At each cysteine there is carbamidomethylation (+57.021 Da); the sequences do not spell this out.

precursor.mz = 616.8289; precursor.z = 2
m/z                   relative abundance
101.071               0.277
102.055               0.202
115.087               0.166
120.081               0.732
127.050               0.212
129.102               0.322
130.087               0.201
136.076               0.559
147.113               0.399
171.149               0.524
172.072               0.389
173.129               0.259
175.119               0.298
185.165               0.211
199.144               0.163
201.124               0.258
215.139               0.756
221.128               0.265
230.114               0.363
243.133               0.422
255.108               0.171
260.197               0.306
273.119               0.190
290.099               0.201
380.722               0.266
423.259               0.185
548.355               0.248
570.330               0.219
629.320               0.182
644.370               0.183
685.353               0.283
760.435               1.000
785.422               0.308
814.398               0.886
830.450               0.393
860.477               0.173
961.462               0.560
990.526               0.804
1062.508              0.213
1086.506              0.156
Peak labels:
175.119 y1
548.355 y4
760.435 y6
380.722 y6²⁺
990.526 y8
243.133 b2
215.139 a2
102.055 imm(E)
120.081 imm(F)
Likeliest peptide: LETEPDLFIR (60%)
Observed mass: 1231.643 Da

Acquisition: Digestion was done with trypsin. Precursors were fragmented using HCD.